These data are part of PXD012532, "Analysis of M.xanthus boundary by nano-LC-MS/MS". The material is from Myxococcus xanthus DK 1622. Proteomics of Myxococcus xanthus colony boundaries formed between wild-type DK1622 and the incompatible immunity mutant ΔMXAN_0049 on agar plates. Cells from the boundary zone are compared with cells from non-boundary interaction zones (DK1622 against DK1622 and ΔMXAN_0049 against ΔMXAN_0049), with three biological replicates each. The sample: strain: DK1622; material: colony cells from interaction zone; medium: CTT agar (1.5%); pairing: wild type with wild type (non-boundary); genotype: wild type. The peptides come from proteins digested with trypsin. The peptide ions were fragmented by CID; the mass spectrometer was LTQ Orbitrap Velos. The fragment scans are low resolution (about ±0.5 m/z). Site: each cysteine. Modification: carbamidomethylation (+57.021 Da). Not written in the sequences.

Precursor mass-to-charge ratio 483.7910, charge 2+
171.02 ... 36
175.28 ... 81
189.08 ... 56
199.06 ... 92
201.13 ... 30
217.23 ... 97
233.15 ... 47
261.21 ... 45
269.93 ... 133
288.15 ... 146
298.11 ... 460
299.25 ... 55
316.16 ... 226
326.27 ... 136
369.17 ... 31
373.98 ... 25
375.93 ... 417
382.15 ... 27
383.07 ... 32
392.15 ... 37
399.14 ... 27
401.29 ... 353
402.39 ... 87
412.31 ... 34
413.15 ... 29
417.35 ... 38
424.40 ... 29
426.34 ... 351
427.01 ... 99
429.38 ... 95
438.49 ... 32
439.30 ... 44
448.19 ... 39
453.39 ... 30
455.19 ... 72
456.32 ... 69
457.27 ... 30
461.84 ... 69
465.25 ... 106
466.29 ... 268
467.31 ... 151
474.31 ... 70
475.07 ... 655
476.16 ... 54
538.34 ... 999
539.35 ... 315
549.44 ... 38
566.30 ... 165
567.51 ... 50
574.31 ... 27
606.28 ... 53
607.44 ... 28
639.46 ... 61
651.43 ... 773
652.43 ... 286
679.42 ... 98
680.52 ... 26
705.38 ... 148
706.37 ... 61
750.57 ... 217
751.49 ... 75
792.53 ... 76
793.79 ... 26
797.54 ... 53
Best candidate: DTVLHILR (high)
Chemical formula: C43H75N13O12
Precursor error: +1.7 ppm
Intensity explained: 74%
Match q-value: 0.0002
Protein: Branched-chain-amino-acid aminotransferase (ilvE, Q1D827)
Precursor neutral mass: 965.567 Da
Peak annotations:
171.02 ... 36 [none]
175.28 ... 81 [y1]
189.08 ... 56 [a2]
199.06 ... 92 [b2-H2O]
201.13 ... 30 [none]
217.23 ... 97 [b2]
233.15 ... 47 [none]
261.21 ... 45 [none]
269.93 ... 133 [y4 2+]
288.15 ... 146 [a3 or y2]
298.11 ... 460 [b3-H2O]
299.25 ... 55 [none]
316.16 ... 226 [b3]
326.27 ... 136 [y5 2+]
369.17 ... 31 [none]
373.98 ... 25 [none]
375.93 ... 417 [y6 2+]
382.15 ... 27 [none]
383.07 ... 32 [none]
392.15 ... 37 [none]
399.14 ... 27 [none]
401.29 ... 353 [y3]
402.39 ... 87 [y3 isotope]
412.31 ... 34 [none]
413.15 ... 29 [none]
417.35 ... 38 [none]
424.40 ... 29 [none]
426.34 ... 351 [y7 2+]
427.01 ... 99 [none]
429.38 ... 95 [b4]
438.49 ... 32 [none]
439.30 ... 44 [none]
448.19 ... 39 [none]
453.39 ... 30 [none]
455.19 ... 72 [none]
456.32 ... 69 [none]
457.27 ... 30 [none]
461.84 ... 69 [none]
465.25 ... 106 [none]
466.29 ... 268 [none]
467.31 ... 151 [none]
474.31 ... 70 [none]
475.07 ... 655 [precursor-H2O 2+]
476.16 ... 54 [none]
538.34 ... 999 [y4]
539.35 ... 315 [y4 isotope]
549.44 ... 38 [none]
566.30 ... 165 [b5]
567.51 ... 50 [none]
574.31 ... 27 [none]
606.28 ... 53 [none]
607.44 ... 28 [none]
639.46 ... 61 [none]
651.43 ... 773 [y5]
652.43 ... 286 [y5 isotope]
679.42 ... 98 [b6]
680.52 ... 26 [b6 isotope]
705.38 ... 148 [none]
706.37 ... 61 [none]
750.57 ... 217 [y6]
751.49 ... 75 [y6 isotope]
792.53 ... 76 [b7]
793.79 ... 26 [none]
797.54 ... 53 [none]